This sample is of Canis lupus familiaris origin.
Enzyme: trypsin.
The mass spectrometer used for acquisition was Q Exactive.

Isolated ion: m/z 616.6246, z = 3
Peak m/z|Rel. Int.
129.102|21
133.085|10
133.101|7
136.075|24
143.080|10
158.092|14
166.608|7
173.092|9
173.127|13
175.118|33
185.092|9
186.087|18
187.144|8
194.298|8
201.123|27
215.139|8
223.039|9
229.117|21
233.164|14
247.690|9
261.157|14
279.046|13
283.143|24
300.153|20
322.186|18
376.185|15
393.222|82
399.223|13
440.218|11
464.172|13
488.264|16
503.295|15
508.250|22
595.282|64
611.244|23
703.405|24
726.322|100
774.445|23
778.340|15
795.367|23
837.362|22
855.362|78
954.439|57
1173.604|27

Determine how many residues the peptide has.
Length: 16 residues.

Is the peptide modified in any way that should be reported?
No, nothing to report.

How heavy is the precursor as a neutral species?
It is 1846.852 Da, since (m/z − 1.00728) × 3 gives that value.

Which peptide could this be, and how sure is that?
FYNADIAVVEMSDAFR 0.99

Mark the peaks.
immonium Y 136.075, y1-NH3 158.092, y1 175.118, internal-NA 186.087, internal-DI-CO 201.123, internal-DI 229.117, a2 283.143, internal-ADI 300.153, y2 322.186, y3 393.222, internal-DIAV 399.223, y4 508.250, y5 595.282, b5 611.244, y6 726.322, b7-NH3 778.340, b7 795.367, y7 855.362, y8 954.439

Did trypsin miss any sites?
None were missed.

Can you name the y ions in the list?
y1, y2, y3, y4, y5, y6, y7 and y8.